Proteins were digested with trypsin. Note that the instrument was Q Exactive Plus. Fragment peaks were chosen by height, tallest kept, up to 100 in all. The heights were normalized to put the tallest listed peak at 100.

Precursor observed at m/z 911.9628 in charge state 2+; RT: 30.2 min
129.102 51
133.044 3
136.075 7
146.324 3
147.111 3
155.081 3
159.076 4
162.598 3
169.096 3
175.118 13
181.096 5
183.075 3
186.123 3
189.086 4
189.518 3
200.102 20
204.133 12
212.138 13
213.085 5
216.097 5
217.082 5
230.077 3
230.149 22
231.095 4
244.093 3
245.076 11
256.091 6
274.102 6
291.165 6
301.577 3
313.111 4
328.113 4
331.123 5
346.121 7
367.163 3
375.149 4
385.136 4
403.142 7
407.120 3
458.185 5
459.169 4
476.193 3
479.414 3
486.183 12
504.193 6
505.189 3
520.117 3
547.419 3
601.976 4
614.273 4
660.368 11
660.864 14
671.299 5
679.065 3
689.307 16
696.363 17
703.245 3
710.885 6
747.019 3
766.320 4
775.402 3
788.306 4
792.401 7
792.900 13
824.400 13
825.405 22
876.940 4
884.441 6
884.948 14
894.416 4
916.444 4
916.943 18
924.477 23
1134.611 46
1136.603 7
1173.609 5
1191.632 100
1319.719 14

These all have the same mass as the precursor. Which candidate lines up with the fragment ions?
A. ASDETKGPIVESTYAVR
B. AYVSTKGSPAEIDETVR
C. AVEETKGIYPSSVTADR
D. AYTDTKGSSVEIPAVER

Which one? A, ASDETKGPIVESTYAVR. Totals of matched b and y ions: 15 for A, 1 for B, 1 for C and 1 for D.

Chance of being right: 0.99
Assigned peaks: 1191.632 [y11], 1134.611 [y10], 924.477 [y8], 825.405 [y7], 230.149 [internal TK], 696.363 [y6], 689.307 [b7], 1319.719 [y12], 660.864 [y12++ iso1], 824.400 [y15-NH3++], 212.138 [internal TK-H2O], 175.118 [y1], 486.183 [b5-H2O], 245.076 [internal DE], 660.368 [y12++], 403.142 [b4], 346.121 [internal DET], 136.075 [immonium Y], 504.193 [b5], 710.885 [y13++], 274.102 [b3], 256.091 [b3-H2O], 671.299 [b7-H2O], 1173.609 [y11-H2O], 217.082 [internal ES], 213.085 [internal ET-H2O], 385.136 [b4-H2O], 375.149 [a4], 231.095 [internal ET], 614.273 [b6-H2O], 159.076 [b2], 189.086 [internal ST], 328.113 [internal DET-H2O], 775.402 [y14++], 155.081 [internal GP], 476.193 [a5], 186.123 [internal KG]